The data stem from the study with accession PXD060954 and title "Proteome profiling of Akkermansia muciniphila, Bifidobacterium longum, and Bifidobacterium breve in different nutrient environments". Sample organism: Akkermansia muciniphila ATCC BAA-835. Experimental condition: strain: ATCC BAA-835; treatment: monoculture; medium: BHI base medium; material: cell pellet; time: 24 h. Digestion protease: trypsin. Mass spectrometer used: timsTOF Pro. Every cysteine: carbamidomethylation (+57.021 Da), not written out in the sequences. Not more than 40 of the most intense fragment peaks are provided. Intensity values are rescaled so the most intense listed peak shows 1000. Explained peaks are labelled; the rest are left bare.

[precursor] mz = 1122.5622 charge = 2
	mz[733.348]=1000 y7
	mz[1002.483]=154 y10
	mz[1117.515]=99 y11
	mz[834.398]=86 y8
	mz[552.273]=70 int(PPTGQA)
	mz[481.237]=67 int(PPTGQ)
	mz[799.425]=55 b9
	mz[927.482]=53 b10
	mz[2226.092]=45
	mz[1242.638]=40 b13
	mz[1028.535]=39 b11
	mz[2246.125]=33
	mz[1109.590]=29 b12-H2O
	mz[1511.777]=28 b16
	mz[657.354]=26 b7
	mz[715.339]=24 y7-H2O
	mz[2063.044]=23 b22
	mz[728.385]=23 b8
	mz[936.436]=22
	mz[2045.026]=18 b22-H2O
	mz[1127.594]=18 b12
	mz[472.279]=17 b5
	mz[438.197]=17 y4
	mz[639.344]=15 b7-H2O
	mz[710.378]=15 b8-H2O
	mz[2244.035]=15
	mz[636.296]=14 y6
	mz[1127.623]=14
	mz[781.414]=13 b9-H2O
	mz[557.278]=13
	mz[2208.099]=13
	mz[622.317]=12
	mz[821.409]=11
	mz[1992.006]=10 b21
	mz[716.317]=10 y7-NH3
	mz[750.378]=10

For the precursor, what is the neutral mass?
2243.110 Da; that is (m/z − 1.00728) times 2.

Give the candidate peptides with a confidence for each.
  AVTVTGQAAQTVDPATPPTGQAY [99%]